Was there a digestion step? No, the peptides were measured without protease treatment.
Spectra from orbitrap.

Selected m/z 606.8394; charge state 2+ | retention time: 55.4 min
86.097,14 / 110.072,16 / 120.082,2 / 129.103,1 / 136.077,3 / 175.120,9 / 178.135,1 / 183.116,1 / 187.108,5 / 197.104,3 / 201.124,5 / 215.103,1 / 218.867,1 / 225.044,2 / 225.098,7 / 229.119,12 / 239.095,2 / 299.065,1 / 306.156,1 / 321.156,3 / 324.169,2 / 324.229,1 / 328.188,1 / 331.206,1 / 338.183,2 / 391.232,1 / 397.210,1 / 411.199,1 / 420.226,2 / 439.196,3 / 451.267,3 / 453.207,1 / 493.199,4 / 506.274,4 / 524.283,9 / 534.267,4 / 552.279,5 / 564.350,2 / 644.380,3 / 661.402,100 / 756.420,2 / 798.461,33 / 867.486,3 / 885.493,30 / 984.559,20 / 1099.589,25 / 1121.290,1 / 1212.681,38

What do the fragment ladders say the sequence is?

The precursor at m/z 606.8394, charge 2+, has a neutral mass of 1211.664 Da.

Here is the y series, read from the C-terminus and starting from water plus a proton (19.018):
y1 175.120: +156.102 = R
y2 338.183: +163.063 = Y
y3 451.267: +113.084 = L/I
y4 564.350: +113.083 = L/I
y5 661.402: +97.052 = P
y6 798.461: +137.059 = H
y7 885.493: +87.032 = S
y8 984.559: +99.066 = V
y9 1099.589: +115.030 = D
Spacing between the final y ion and MH+: 113.08 = L/I

The b ladder begins at 1.007 (a proton) and is read from the N-terminus:
b2 229.119: +228.112 = tentatively D + L/I, or E + V, or M + P, order unknown
b3 328.188: +99.069 = V
b5 552.279: +224.091 = tentatively H + S, order unknown

The matched peptide reads IDVSHPIIYR and has a calculated mass of 1211.666 Da. Note that the steps do not separate L from I.

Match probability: 99%
Peak annotations: y(5) at 661.402 | p at 1212.681 | y(6) at 798.461 | y(7) at 885.493 | y(9) at 1099.589 | y(8) at 984.559 | imm. H at 110.072 | imm. L/I at 86.097 | b(2) at 229.119 | a(5) at 524.283 | y(1) at 175.120 | int(SH) at 225.098 | int(VS) at 187.108 | a(2) at 201.124 | b(5) at 552.279 | b(5)-H2O at 534.267 | y(3) at 451.267 | int(SH-CO) at 197.104 | y(2)-NH3 at 321.156 | y(5)-NH3 at 644.380 | y(7)-H2O at 867.486 | imm. Y at 136.077 | int(DVSH) at 439.196 | y(2) at 338.183 | y(4) at 564.350 | int(VSH) at 324.169 | int(VSH-H2O) at 306.156 | b(3) at 328.188 | y(5)^2+ at 331.206 | b(4)-H2O at 397.210 | int(PII) at 324.229 | int(DV) at 215.103